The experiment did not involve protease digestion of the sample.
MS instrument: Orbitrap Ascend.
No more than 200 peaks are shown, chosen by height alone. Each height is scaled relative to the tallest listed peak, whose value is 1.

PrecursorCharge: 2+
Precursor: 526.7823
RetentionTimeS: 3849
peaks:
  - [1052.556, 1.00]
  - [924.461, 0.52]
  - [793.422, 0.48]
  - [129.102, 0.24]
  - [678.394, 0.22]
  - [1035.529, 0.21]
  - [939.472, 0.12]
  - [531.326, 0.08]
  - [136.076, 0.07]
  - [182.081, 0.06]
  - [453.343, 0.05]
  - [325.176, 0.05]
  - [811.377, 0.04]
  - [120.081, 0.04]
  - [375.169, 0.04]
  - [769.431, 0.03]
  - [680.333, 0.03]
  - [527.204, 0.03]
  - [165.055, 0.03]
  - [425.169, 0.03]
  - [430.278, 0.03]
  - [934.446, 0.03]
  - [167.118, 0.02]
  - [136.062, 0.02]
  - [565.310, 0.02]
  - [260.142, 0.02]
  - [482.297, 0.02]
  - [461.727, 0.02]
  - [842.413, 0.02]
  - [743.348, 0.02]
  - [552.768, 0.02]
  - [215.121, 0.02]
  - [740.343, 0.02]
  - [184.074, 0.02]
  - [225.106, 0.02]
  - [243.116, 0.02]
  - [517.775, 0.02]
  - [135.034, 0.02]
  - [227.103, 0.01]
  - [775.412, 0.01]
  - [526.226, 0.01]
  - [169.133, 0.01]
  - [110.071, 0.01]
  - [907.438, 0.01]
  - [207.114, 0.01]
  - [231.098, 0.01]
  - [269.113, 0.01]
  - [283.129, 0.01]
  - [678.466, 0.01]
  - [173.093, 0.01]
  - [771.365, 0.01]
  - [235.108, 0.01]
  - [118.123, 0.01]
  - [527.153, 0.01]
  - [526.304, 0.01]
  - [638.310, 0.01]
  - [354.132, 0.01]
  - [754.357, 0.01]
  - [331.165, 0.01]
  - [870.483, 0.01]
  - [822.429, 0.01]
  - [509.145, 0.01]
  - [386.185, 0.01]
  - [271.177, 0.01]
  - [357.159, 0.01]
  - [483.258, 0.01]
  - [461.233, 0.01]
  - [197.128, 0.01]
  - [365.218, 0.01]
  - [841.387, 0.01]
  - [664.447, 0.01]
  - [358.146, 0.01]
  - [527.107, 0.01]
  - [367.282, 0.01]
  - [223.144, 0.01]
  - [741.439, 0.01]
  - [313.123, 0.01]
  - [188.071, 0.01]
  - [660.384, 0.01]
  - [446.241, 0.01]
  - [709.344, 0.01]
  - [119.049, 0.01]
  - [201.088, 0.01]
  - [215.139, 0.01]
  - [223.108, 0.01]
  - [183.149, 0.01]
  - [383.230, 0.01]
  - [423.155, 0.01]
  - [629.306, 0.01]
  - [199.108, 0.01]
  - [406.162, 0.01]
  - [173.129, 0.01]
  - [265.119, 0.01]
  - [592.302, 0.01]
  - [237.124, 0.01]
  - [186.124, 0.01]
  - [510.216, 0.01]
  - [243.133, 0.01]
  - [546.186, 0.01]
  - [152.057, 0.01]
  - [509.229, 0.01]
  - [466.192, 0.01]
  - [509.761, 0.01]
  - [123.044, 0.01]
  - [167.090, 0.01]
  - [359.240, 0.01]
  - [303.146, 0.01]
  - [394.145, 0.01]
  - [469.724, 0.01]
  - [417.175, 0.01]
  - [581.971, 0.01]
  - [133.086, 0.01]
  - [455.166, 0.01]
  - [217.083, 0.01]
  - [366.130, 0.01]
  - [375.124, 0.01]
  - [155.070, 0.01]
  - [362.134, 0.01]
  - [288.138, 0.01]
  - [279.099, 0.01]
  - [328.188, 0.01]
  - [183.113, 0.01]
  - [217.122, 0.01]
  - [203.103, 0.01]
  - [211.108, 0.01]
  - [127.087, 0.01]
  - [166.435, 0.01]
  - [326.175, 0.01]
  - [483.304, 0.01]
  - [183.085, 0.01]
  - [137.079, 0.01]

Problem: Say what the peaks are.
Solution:
immonium F	120.081
b(2)-NH3	243.116
b(2)	260.142
y(2)-NH3	271.177
b(3)-H2O	357.159
b(3)-NH3	358.146
y(3)	359.240
b(3)	375.169
int(MDF)	394.145
y(4)	430.278
b(8)++	461.233
prec-H2O++	517.775
y(5)	531.326
y(6)-H2O	660.384
y(6)	678.394
y(7)-H2O	775.412
y(7)	793.422
y(8)-NH3	907.438
y(8)	924.461
prec	1052.556

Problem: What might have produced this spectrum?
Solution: KMDFTAARL (prob. 99%)